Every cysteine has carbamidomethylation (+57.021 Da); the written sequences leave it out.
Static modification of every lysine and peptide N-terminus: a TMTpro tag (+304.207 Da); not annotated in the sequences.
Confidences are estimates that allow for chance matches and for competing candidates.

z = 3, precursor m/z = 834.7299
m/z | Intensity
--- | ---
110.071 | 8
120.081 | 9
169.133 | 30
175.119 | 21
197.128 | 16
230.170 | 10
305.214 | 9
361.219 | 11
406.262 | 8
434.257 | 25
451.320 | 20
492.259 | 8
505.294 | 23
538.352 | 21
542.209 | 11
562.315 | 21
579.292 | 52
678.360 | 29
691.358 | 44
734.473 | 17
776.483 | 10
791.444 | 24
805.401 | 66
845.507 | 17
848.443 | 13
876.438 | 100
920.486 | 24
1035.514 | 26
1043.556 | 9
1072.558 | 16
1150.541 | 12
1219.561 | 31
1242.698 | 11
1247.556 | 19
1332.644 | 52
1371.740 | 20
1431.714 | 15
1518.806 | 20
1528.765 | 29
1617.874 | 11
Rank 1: EAGENAPVLS[Phospho]DDELVSMSVR
Confidence: high
Modified residues: phosphorylation on S10
Intensity explained: 77%
Bonds covered: 16 of 19
Protein: Transcription factor MafK (Mafk, Q61827)
Position in protein: 16-35
Taxon: Mus musculus
Neutral mass: 2501.168 Da
Order taken from the database: P7-V8, L9-S10, S18-V19
Fragment annotation: 876.438 [b6] | 805.401 [b5] | 1332.644 [y12-H3PO4] | 579.292 [y5] | 691.358 [b4] | 1219.561 [y11-H3PO4] | 169.133 [int. PV-CO] | 1528.765 [y14-H3PO4] | 678.360 [y6] | 1035.514 [y9] | 434.257 [b1] | 791.444 [y7] | 920.486 [y8] | 505.294 [b2] | 562.315 [b3] | 175.119 [y1] | 197.128 [int. PV] | 1072.558 [b8] | 1431.714 [y13-H3PO4] | 848.443 [a6] | 1150.541 [y10] | 361.219 [y3] | 305.214 [whole tag] | 406.262 [a1] | 492.259 [y4]

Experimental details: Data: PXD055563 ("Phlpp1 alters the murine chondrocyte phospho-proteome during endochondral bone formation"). The sample under study is from Mus musculus. Cleaved with trypsin. The mass spectrometer used for acquisition was Orbitrap Fusion Lumos.